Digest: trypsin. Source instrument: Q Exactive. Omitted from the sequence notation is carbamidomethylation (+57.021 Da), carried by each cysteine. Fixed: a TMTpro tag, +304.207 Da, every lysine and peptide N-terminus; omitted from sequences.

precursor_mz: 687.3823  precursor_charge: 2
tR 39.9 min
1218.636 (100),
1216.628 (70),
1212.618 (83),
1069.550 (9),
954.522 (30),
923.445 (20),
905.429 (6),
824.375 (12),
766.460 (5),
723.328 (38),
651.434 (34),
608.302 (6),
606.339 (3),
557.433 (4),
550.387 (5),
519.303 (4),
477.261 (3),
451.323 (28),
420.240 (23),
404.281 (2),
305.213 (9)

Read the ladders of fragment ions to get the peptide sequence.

The neutral mass calculated from the precursor m/z 687.3823 and charge 2+ is 1372.750 Da.

In the y series, reading runs from the C-terminus and begins at water plus a proton (19.018):
y1 451.323: +432.305 = K(+304.21)
y2 550.387: +99.064 = V
y3 651.434: +101.047 = T
y4 766.460: +115.026 = D
y6 954.522: +188.062 = a gap, perhaps G + M, or S + T
From the last y ion up to MH+: 419.24 = D with the terminal +304.21

b series read N-terminus first; origin at a proton (1.007):
b1 420.240: +419.233 = D with the terminal +304.21
b2 477.261: +57.021 = G
b3 608.302: +131.041 = M
b4 723.328: +115.026 = D
b5 824.375: +101.047 = T
b6 923.445: +99.070 = V
What remains between the final b ion and the whole peptide (MH+, less water)? 432.30 = K(+304.21)

The peptide matched here is DGMDTVK; its mass is calculated as 1372.752 Da.

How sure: 0.99
Annotation:
  723.328 b4+
  651.434 y3+
  954.522 y6+
  451.323 y1+
  420.240 b1+
  923.445 b6+
  824.375 b5+
  305.213 whole tag
  905.429 b6-H2O+
  608.302 b3+
  550.387 y2+
  766.460 y4+
  477.261 b2+